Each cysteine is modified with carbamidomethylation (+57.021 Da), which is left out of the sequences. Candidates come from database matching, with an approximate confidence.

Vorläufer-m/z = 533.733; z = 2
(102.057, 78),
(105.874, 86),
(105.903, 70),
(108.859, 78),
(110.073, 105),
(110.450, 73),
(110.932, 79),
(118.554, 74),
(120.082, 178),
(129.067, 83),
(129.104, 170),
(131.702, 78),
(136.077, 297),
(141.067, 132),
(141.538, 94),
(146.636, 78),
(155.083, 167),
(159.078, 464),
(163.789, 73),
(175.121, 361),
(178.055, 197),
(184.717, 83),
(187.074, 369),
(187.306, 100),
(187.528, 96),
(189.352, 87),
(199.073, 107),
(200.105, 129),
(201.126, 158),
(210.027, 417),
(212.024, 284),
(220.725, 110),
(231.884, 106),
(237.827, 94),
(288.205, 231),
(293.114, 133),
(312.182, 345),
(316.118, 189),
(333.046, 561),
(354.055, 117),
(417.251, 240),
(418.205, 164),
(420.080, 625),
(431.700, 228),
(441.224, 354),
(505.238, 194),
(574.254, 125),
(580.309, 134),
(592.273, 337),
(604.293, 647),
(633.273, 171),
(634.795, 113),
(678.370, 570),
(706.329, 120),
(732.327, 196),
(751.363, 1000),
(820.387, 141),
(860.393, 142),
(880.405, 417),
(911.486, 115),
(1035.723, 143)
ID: DAEFYEHR
Certainty: 0.99
Other contenders: none in contention
PTMs: none
Monoisotopic mass: 1065.4516 Da
Backbone bonds with an ion: 6 of 7
From protein: Bifunctional 3'-phosphoadenosine 5'-phosphosulfate synthase 2 (PAPSS2, O95340)
Organism: Homo sapiens
Observed mass: 1065.451 Da
Identified fragments: 102.06 [imm(E)], 110.07 [imm(H)], 120.08 [imm(F)], 136.08 [imm(Y)], 159.08 [a2], 175.12 [y1], 187.07 [b2], 312.18 [y2], 316.12 [b3], 431.70 [y6-H2O(2+)], 441.22 [y3], 604.29 [y4], 751.36 [y5], 880.41 [y6]

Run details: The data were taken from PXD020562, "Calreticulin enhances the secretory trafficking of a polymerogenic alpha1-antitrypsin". The sample was obtained from Homo sapiens. Recorded for this sample: strain: Huh7.5; material: hepatoma cells; treatment: transfected with eYFP-ATZ; extract: GFP-Trap pull-down of eYFP-ATZ. For digestion, trypsin was used. Fragmentation was carried out by HCD.